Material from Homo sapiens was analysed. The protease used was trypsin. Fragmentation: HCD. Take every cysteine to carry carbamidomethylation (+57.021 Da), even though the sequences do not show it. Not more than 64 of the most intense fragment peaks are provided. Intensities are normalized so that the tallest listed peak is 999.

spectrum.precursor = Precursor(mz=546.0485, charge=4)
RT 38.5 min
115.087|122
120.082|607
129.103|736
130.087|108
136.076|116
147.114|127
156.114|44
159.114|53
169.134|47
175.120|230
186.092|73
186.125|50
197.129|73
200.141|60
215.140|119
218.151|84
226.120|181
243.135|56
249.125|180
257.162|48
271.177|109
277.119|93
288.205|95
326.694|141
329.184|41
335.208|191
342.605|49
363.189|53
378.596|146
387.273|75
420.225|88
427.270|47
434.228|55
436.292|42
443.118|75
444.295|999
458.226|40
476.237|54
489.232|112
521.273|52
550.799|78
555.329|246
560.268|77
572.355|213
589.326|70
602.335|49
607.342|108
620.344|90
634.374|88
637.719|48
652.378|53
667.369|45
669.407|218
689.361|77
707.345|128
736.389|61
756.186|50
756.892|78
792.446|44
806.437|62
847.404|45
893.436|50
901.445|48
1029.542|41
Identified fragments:
y1+ +R: 175.120
y2+ +I: 288.205
y3+ +V: 387.273
y4+ +G: 444.295
y5+ +Q: 572.355
y6+ +P: 669.407
y6++: 335.208
y10+: 1029.542
b3+ +AGK: 257.162
b4+ +Y: 420.225
b5+ +T: 521.273
b6+ +V: 620.344
b8+ +SV: 806.437
b15++: 756.892
y2-NH3+: 271.177
y4-NH3+: 427.270
y5-NH3+: 555.329
y6-NH3+: 652.378
y6-NH3++: 326.694
b6-H2O+: 602.335
b7-H2O+: 689.361
internal GK: 186.125
internal AK: 200.141
internal PQ: 226.120
imm F: 120.082
imm Y: 136.076
Proposed peptide: AGKYTVSVFAKSTGDPQGVIR [firm, 99%]
Mods: none
Molecular formula: C97H157N27O30
Calculated monoisotopic mass: 2180.1590 Da
Error: +2.7 ppm
Share of listed intensity explained: 54%
Protein match: Tyrosine-protein kinase BTK (BTK, Q06187)
Residues: 312-332
Protein's organism: Homo sapiens
Precursor neutral mass: 2180.165 Da
Order taken from the database: A1-K3, S7-V8, F9-K11, S12-D15